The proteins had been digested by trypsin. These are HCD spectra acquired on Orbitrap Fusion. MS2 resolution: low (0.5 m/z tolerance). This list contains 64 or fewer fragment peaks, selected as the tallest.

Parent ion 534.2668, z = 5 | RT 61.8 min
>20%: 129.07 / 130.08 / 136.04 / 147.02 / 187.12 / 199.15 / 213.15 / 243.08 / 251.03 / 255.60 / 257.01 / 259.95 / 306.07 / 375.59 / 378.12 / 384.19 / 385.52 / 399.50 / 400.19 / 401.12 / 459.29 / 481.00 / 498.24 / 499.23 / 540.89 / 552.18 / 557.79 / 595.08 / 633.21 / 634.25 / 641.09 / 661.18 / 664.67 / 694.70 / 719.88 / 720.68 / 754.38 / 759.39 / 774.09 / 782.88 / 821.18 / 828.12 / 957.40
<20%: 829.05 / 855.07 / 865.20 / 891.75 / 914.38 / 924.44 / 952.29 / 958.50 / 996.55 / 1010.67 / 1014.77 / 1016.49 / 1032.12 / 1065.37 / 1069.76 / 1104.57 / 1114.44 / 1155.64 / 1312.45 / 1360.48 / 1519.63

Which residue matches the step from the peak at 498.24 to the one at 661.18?
The gap equals 162.94 and corresponds to tyrosine (Y), which has a residue mass of 163.06.

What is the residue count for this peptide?
A total of 21 residues.

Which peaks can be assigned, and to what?
147.02 is y1 +K; 259.95 is y2 +L; 187.12 is y3 2+ +L; 255.60 is y4 2+ +H; 754.38 is y6 +PF; 384.19 is b4; 498.24 is b5 +N; 661.18 is b6 +Y; 399.50 is b7 2+ +H; 694.70 is b11 2+; 759.39 is b12 2+ +E; 828.12 is b13 2+ +H; 891.75 is b14 2+ +Q; 595.08 is b14 3+; 957.40 is b15 2+ +M; 719.88 is b17 3+ +PF; 996.55 is y8-NH3; 1519.63 is y12-NH3; 1114.44 is b9-NH3; 129.07 is a1 or y1-H2O; 243.08 is a3 or y2-NH3; 378.12 is y6 2+ or b9 3+; 136.04 is immonium Y

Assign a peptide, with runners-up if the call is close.
RGGLNYHFWQEEHQMPFHLLK
Probability correct: 0.99
Lower-ranked matches: none

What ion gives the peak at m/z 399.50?
The peak at m/z 399.50 is the ion b7 2+, which here means the first 7 residues (RGGLNYH), charge 2+.

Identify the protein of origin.
Vitellogenin B1 (vtg b1, Q7SZF6), residues 282 to 302; it is shared, with other genes numbering 1.